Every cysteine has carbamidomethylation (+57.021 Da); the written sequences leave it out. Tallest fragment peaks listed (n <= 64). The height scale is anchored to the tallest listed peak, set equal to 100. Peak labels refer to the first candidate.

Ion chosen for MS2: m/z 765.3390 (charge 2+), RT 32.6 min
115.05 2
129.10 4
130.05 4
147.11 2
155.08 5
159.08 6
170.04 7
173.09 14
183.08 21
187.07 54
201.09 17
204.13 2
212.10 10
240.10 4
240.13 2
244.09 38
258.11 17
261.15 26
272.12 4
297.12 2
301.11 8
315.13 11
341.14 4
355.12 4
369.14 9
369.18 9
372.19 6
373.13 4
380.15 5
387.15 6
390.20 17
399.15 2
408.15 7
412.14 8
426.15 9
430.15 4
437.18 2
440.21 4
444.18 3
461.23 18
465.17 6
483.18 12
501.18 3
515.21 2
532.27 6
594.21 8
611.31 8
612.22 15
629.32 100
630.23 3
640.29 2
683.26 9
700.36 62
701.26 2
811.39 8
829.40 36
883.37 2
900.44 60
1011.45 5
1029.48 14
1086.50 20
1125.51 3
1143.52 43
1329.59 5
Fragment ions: y1+ 147.11, y2+ 204.13, y3+ 261.15, y4+ 390.20, y5+ 461.23, y6+ 532.27, y7+ 629.32, y8+ 700.36, y9+ 829.40, y10+ 900.44, y11+ 1029.48, y12+ 1086.50, y13+ 1143.52, y15+ 1329.59, b2+ 201.09, b3+ 258.11, b4+ 387.15, b7+ 630.23, y1-H2O+ 129.10, y4-H2O+ 372.19, y7-H2O+ 611.31, y9-H2O+ 811.39, y13-H2O+ 1125.51, b2-H2O+ 183.08, b3-H2O+ 240.10, b4-H2O+ 369.14, b6-H2O+ 483.18, b7-H2O+ 612.22, b8-H2O+ 683.26, a2+ 173.09, internal GG 115.05, internal GE-CO 159.08, internal GE 187.07, internal APA 240.13, internal GEG 244.09, internal AEA 272.12, internal GEGG 301.11, internal AGEG 315.13, internal EGGE 373.13
Potential peptides:
- EAGEGGEAEAPAAEGGK, 99%
Modified residues: none
Elemental formula: C61H96N18O28
Precursor error: -0.5 ppm
Backbone bonds with an ion: 15 of 16
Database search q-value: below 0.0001
Protein match: Myristoylated alanine-rich C-kinase substrate (MARCKS, A0A1D5Q102)
Protein positions: 176-192
Measured neutral mass: 1528.663 Da

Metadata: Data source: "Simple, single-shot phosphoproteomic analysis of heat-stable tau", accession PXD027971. Organisms in this study: Macaca mulatta and Rattus norvegicus. Heat-stable (boiled, high salt, beta-mercaptoethanol) brain lysate; DTT or TCEP reduction, iodoacetamide alkylation, trypsin digestion, C18 desalting; total or TiO2-enriched phosphopeptides; nanoAcquity C18 140 min gradient, Q Exactive Plus, top-20 DDA HCD. Sample conditions: material: dorsolateral prefrontal cortex; time: 28.6 years of age; age group: aged; extract: heat-stable fraction, total lysate (unenriched). Digest: trypsin.